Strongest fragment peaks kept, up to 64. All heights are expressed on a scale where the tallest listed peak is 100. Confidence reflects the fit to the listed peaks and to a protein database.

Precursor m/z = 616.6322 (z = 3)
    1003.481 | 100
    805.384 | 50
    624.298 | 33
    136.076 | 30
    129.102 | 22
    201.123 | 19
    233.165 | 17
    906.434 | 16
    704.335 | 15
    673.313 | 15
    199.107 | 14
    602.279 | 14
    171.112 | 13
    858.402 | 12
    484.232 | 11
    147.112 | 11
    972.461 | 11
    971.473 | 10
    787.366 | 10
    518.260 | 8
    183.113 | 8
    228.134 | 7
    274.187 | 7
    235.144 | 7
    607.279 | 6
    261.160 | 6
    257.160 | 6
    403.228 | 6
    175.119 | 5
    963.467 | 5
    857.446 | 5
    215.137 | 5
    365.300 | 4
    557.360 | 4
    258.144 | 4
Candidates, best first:
1. EKQTEFLNAYYDAQK	90%
Mass error: +0.6 ppm | Bonds covered: 6 of 14 | Neutral mass: 1846.875 Da
Peaks accounted for: 129.102 is y(1)-H2O; 136.076 is immonium Y; 147.112 is y(1); 257.160 is y(2)-H2O; 258.144 is b(2); 607.279 is y(5)-NH3; 624.298 is y(5); 787.366 is y(6); 858.402 is y(7); 972.461 is y(8)

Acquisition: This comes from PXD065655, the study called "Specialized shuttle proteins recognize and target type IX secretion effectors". This one is from Flavobacterium johnsoniae. The study asks which PorP/SprF-like shuttle proteins recognize Type B C-terminal domains (CTDs) of type IX secretion substrates in Flavobacterium johnsoniae. Strains producing sfGFP fused to various CTDs, or periplasmic sfGFP as a control, were cross-linked and anti-GFP pull-downs were analysed by label-free quantitative proteomics, with three biological replicates each injected three times. Recorded for this sample: strain: CJ1827 (streptomycin-resistant derivative of ATCC 17061); material: cell lysate; medium: Casitone Yeast Extract (CYE); extract: anti-GFP co-immunoprecipitation after DSSO cross-linking. The protein sample was treated with trypsin for digestion. Data were collected on Q Exactive Plus. Fragment peaks have been charge-reduced to 1+ wherever their charge could be determined.